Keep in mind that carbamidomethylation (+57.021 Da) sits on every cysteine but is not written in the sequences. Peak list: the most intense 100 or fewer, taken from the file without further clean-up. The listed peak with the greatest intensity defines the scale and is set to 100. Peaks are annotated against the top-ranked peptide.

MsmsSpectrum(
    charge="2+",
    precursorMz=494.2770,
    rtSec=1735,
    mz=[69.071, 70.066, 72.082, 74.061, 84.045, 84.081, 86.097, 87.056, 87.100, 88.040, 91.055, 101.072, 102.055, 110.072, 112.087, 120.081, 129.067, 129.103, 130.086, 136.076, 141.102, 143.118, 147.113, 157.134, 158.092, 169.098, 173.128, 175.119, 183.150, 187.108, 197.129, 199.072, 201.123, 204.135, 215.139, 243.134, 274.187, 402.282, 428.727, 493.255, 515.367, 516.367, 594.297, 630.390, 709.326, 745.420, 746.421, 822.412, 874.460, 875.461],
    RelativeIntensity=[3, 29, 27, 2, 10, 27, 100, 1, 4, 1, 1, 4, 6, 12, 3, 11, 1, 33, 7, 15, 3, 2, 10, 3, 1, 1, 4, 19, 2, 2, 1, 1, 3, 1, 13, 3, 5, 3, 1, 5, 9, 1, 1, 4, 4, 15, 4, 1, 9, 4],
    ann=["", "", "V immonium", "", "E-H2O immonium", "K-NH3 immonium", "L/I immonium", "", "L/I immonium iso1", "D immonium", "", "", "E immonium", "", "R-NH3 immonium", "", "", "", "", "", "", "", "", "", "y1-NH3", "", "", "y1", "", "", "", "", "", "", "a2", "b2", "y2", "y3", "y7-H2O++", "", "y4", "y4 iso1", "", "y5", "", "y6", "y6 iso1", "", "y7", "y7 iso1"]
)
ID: IEDDLKVR
How sure: very strong
Chemical formula: C42H74N12O15
Calculated mass: 986.5397 Da
Precursor mass error: -0.2 ppm
Matched intensity: 62%
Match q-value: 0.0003
Order not fixed by the main ion series: none

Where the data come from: Taxonomy: Arabidopsis thaliana. The sample: strain: Col-0; material: roots; treatment: naphthyl acetic acid; dose: 5 µM; time: 3 days after treatment (17 days growth); medium: 0.3x Murashige and Skoog, 1% sucrose, liquid; extract: anti-GFP co-immunoprecipitation of crosslinked microsomes. Proteolysis: trypsin. The experiment used Q Exactive as its mass spectrometer.